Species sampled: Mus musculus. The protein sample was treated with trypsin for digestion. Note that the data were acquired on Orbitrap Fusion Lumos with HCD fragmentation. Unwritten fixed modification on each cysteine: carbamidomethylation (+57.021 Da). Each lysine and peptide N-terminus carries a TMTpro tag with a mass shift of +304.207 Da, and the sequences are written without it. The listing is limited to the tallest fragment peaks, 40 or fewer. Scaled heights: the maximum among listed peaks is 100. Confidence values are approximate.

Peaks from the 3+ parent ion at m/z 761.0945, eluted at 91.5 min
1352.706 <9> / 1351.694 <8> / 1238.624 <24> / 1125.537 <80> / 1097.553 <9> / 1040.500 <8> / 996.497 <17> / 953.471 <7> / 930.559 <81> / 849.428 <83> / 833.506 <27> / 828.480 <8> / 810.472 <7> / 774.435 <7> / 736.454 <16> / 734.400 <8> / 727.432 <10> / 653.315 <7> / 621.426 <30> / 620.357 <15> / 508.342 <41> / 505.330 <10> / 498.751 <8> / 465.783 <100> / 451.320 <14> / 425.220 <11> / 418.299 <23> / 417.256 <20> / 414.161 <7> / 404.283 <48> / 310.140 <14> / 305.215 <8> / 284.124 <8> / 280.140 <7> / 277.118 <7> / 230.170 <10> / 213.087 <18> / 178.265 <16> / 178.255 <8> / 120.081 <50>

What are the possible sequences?
LSDNDFEILPPDIGK (prob. 99%)

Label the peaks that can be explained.
120.081 = F immonium, 213.087 = int PD, 277.118 = int FE, 305.215 = tag ion, 310.140 = int PPD, 417.256 = y5^2, 418.299 = b1, 451.320 = y1, 465.783 = y6^2, 505.330 = b2, 508.342 = y2, 620.357 = b3, 621.426 = y3, 734.400 = b4, 736.454 = y4, 774.435 = y11^2, 833.506 = y5, 849.428 = b5, 930.559 = y6, 996.497 = b6, 1125.537 = b7, 1238.624 = b8

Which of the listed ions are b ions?
b1, b2, b3, b4, b5, b6, b7 and b8.

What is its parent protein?
Ras suppressor protein 1 (Rsu1, Q01730), residues 141 to 155.